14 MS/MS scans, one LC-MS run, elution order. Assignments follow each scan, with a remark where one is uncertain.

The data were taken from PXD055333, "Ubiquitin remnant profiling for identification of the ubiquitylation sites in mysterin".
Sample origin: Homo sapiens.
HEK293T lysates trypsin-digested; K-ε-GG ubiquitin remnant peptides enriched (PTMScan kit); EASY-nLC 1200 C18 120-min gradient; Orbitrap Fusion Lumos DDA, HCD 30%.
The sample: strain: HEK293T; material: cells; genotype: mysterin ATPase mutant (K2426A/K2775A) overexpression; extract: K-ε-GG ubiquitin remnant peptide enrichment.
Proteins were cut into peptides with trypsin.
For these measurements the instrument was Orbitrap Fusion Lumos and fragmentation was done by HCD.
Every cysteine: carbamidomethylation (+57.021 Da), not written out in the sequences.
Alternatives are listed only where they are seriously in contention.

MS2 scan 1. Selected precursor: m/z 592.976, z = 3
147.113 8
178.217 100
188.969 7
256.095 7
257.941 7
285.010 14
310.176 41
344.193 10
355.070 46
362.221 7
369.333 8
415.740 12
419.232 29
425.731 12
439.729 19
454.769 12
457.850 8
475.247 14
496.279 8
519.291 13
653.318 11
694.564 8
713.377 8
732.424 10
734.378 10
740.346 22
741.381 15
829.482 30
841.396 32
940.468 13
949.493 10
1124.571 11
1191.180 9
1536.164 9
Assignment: TK(gg)HKLDVTSVEDYK 90%; or TKHK(gg)LDVTSVEDYK 10%
The site of the modification is ambiguous.
Theoretical neutral mass: 1775.9054 Da | Matched intensity: 33% | Cleavages seen: 7 of 13 | Residues the ladder does not order: T1-K2, H3-D6, V10-D12
Marked peaks, taking the likeliest candidate: 310.176 y2, 841.396 y7, 419.232 b6(2+), 740.346 y6, 519.291 b8(2+), 940.468 y8, 653.318 y5, 734.378 b12(2+), 344.193 b2, 147.113 y1

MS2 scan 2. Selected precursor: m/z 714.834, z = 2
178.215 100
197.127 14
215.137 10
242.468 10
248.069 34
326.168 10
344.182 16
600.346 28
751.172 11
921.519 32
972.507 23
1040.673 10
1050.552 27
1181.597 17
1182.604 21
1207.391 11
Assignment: SCMEGK(gg)SFLQK 75%; or SCMEGKSFLQK(gg) 15%
The site of the modification is ambiguous.
Marked peaks, taking the likeliest candidate: 248.069 b2, 921.519 y7, 1050.552 y8, 1182.604 y9+i, 1181.597 y9

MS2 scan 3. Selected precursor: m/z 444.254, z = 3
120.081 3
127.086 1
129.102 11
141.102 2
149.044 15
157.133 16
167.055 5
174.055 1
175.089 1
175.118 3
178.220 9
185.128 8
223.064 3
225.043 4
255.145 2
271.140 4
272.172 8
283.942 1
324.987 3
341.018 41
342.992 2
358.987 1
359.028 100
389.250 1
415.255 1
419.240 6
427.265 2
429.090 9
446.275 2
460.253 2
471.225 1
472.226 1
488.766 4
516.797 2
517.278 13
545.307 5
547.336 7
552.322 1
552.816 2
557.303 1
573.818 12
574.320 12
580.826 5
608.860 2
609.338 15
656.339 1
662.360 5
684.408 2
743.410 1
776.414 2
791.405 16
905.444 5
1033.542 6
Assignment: LALK(gg)EDKFPR 99%
Theoretical neutral mass: 1329.7405 Da | Matched intensity: 34% | Cleavages seen: 9 of 9 | Residues the ladder does not order: none
Marked peaks: 791.405 y6, 157.133 a2, 609.338 y9(2+), 517.278 y7(2+), 574.320 y8(2+)+i, 573.818 y8(2+), 272.172 y2, 185.128 b2, 547.336 y4, 1033.542 y7, 419.240 y3, 662.360 y5, 175.118 y1, 120.081 imm F, 427.265 internal-ALK(gg), 255.145 y2-NH3

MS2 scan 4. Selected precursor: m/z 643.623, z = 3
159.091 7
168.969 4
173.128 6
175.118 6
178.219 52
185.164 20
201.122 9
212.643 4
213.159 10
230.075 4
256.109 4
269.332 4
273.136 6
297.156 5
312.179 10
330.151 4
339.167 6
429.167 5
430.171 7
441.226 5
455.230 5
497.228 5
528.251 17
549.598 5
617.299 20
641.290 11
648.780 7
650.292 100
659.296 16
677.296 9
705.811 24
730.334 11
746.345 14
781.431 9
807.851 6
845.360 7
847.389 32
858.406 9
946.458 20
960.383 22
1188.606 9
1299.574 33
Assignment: LSNWEPK(gg)DDAMSEHR 99%
Theoretical neutral mass: 1927.8483 Da | Matched intensity: 55% | Cleavages seen: 11 of 14 | Residues the ladder does not order: L1-S2, W4-E5, P6-K7
Marked peaks: 650.292 y10(2+), 1299.574 y10, 705.811 y11-H2O(2+), 960.383 y8, 528.251 y4, 659.296 y5, 730.334 y6, 641.290 y5-H2O, 312.179 y2, 201.122 b2, 845.360 y7, 159.091 imm W, 430.171 internal-NWE, 807.851 y12(2+), 175.118 y1, 173.128 a2, 297.156 b3-H2O, 441.226 y3, 455.230 internal-PK(gg)D, 330.151 y5(2+)

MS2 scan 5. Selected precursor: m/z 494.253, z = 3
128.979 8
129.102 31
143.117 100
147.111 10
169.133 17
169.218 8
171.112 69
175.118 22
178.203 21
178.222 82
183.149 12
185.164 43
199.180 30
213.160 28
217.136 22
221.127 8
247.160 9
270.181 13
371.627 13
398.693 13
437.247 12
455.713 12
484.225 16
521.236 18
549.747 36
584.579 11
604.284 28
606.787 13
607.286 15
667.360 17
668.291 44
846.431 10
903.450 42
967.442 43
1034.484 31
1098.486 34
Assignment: AVVLMGK(gg)NTM(ox)MR 55%; or AVVLMGK(gg)NTMM(ox)R 40%
The site of the modification is ambiguous.
Marked peaks, taking the likeliest candidate: 143.117 a2, 171.112 b2, 967.442 y7, 185.164 internal-VL-CO, 903.450 y7-CH4SO, 549.747 y8(2+), 1098.486 y8, 1034.484 y8-CH4SO, 213.160 internal-VL, 604.284 y5-CH4SO, 175.118 y1, 484.225 y7(2+), 270.181 b3, 455.713 y6(2+)

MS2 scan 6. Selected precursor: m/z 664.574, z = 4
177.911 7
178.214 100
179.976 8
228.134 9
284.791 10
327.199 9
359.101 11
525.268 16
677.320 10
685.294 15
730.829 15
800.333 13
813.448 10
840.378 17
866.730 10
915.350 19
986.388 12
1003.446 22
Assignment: ALK(gg)PSVKVYAAEPSNADDCYQSK 30%; or ALKPSVK(gg)VYAAEPSNADDCYQSK 30%; or something unlisted 40%
The site of the modification is ambiguous.
Marked peaks, taking the likeliest candidate: 915.350 y7, 525.268 y4, 685.294 y5, 800.333 y6, 986.388 y8

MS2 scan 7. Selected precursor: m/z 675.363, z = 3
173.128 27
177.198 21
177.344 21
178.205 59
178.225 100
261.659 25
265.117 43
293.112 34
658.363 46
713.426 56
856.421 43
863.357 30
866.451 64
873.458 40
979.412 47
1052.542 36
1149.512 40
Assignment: STFQAHLAPVVCPK(gg)QVK 75%; or STFQAHLAPVVCPKQVK(gg) 15%
The site of the modification is ambiguous.
Marked peaks, taking the likeliest candidate: 713.426 y5, 856.421 b8, 873.458 y6, 1052.542 b10

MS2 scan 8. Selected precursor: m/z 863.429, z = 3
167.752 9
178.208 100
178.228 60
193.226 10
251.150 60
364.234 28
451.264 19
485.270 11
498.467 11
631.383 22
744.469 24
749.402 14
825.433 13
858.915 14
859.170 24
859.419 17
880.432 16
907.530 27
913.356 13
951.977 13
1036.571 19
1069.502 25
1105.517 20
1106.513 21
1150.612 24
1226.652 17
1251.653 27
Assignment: LHISPSNMTNQNTNEYLEK(gg)IK 98%
Theoretical neutral mass: 2587.2700 Da | Matched intensity: 48% | Cleavages seen: 11 of 20 | Residues the ladder does not order: L1-H2, P5-N7, T9-N12, E18-K21
Marked peaks: 251.150 b2, 364.234 b3, 907.530 y6, 1251.653 y9, 1069.502 y17(2+), 1150.612 y8, 744.469 y5, 631.383 y4, 1036.571 y7, 451.264 b4, 880.432 b8, 749.402 b7, 485.270 internal-LEK(gg)

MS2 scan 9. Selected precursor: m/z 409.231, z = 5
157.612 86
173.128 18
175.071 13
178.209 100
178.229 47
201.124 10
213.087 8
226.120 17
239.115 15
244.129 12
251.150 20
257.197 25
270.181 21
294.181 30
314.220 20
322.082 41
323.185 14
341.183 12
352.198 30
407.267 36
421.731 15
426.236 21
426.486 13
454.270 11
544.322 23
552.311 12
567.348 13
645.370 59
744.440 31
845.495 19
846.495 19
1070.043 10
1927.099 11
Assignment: K(gg)VPDKLLDSSTVTHLFK 70%; or KVPDK(gg)LLDSSTVTHLFK 20%
The site of the modification is ambiguous.
Marked peaks, taking the likeliest candidate: 645.370 y5, 407.267 y3, 744.440 y6, 294.181 y2, 352.198 internal-THL, 544.322 y4, 314.220 a2, 846.495 y7+i, 845.495 y7, 323.185 y5(2+), 567.348 internal-PDKLL, 341.183 internal-PDK

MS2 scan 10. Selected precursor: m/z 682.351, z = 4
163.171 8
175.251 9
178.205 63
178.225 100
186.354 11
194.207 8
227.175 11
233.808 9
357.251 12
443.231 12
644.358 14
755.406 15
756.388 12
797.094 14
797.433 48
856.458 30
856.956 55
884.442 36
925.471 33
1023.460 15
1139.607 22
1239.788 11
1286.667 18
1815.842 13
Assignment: AK(gg)LEAQEMPSQLFTLGASEHSPLK 90%
Theoretical neutral mass: 2725.3745 Da | Matched intensity: 38% | Cleavages seen: 7 of 23 | Residues the ladder does not order: A1-Q6, P9-L12, T14-L15, G16-S21, P22-K24
Marked peaks: 856.956 y16(2+)+i, 884.442 b7, 925.471 y9, 856.458 y16(2+), 1139.607 y11, 1286.667 y12, 755.406 b6, 357.251 y3

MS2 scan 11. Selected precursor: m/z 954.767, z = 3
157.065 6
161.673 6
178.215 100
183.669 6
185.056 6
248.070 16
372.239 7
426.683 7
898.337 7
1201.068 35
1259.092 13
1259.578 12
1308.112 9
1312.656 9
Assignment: SCVDPWLSEHCTCPMCK(gg)LNILK 50%; or SCVDPWLSEHCTCPMCKLNILK(gg) 5%; or something unlisted 45%
The site of the modification is ambiguous.
Marked peaks, taking the likeliest candidate: 1201.068 y18(2+), 248.070 b2, 1308.112 y20(2+)

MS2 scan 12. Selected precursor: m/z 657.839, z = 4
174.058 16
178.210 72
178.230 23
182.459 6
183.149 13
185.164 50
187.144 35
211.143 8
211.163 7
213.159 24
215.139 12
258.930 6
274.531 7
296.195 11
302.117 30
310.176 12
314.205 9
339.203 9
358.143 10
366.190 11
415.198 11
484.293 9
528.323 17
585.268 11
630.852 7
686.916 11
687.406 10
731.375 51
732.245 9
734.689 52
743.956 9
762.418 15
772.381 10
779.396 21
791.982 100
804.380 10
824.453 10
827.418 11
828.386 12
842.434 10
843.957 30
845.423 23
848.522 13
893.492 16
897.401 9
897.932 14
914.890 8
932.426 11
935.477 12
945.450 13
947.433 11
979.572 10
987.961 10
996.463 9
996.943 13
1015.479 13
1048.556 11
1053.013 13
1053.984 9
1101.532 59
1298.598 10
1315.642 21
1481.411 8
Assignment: VLTLPLQAHHAMEK(gg)MEEFVYK 85%; or VLTLPLQAHHAMEKMEEFVYK(gg) 5%
The site of the modification is ambiguous.
Theoretical neutral mass: 2627.3240 Da | Matched intensity: 28% | Cleavages seen: 9 of 20 | Residues the ladder does not order: V1-L2, A8-H9, H10-K14, M15-V19, Y20-K21
Marked peaks, taking the likeliest candidate: 1101.532 y17(2+), 734.689 y17(3+), 185.164 a2, 213.159 b2, 945.450 y7, 1053.013 y16(2+), 828.386 y12(2+), 310.176 y2, 932.426 y14(2+), 296.195 b3-H2O, 772.381 y18(3+), 1298.598 y9-H2O, 987.961 y15-NH3(2+), 996.463 y15(2+), 314.205 b3, 339.203 internal-PLQ

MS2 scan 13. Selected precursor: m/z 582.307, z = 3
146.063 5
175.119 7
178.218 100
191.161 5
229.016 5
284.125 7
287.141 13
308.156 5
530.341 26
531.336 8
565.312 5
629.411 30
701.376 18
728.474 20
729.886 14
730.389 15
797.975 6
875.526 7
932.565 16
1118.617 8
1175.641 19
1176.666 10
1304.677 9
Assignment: (ac)-MLGPEGGEGFVVK(gg)LR 99%
Theoretical neutral mass: 1743.8978 Da | Matched intensity: 58% | Cleavages seen: 10 of 14 | Residues the ladder does not order: M1-L2, G7-E8, G9-F10, K13-L14
Marked peaks: 629.411 y4, 530.341 y3, 728.474 y5, 1175.641 y10, 701.376 y12(2+), 932.565 y7, 730.389 y13(2+)+i, 729.886 y13(2+), 287.141 b2, 1304.677 y11, 1118.617 y9, 284.125 internal-GPE, 175.119 y1, 146.063 a1

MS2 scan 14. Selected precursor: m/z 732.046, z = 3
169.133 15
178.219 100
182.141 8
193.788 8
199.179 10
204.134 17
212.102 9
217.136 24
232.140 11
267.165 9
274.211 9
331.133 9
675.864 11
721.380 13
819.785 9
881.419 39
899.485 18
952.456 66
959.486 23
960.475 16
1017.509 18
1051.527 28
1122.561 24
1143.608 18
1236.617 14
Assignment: IMTEK(gg)ELLAVACEQFLGK 90%
Theoretical neutral mass: 2193.1174 Da | Matched intensity: 45% | Cleavages seen: 6 of 17 | Residues the ladder does not order: I1-L7, C12-L16, G17-K18
Marked peaks: 952.456 y8, 881.419 y7, 1051.527 y9, 217.136 a2, 1122.561 y10, 959.486 b7, 1143.608 b9, 204.134 y2